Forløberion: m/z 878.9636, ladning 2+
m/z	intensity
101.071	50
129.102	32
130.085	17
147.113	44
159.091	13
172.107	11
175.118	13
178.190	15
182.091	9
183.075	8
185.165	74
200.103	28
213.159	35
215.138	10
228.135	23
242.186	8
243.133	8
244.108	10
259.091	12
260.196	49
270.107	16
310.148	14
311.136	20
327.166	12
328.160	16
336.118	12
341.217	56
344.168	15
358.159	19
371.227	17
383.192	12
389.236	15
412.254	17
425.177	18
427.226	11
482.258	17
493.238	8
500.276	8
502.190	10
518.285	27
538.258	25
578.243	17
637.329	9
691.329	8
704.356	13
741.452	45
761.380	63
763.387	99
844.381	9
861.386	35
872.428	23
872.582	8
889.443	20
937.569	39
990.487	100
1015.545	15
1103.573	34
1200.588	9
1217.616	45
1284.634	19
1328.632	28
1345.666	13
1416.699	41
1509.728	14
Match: LVQAQNLTQGWEEIK (0.99)
PTMs: none; Calculated mass: 1755.9155 Da; Precursor mass error: -1.7 ppm; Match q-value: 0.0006; Stretches of unproven order: L1-V2
Identified fragments: imm. Q (101.071), y1-H2O (129.102), y1-NH3 (130.085), y1 (147.113), imm. W (159.091), internal QA-CO (172.107), a2 (185.165), internal QA (200.103), b2 (213.159), internal LT (215.138), internal VQ (228.135), y2-H2O (242.186), internal EI (243.133), internal GW (244.108), internal EE (259.091), y2 (260.196), internal QAQ (328.160), b3 (341.217), y3-H2O (371.227), y3 (389.236), b4 (412.254), internal VQAQ (427.226), y4-H2O (500.276), internal GWEE (502.190), y4 (518.285), b6-NH3 (637.329), y5 (704.356), y6 (761.380), y7 (889.443), y8 (990.487), y9 (1103.573), y10-NH3 (1200.588), y10 (1217.616), y11-NH3 (1328.632), y11 (1345.666), y12 (1416.699)

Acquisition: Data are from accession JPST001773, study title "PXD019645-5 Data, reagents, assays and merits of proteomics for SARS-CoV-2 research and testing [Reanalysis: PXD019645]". Deep-scale proteomes of cell line models used in SARS-CoV-2 research (Calu-3, Caco-2, ACE2-transfected A549, Vero E6) and proteome changes upon viral infection of Vero E6 cells, reanalysed here. The enzyme used for digestion was trypsin. Measured on Orbitrap Fusion Lumos.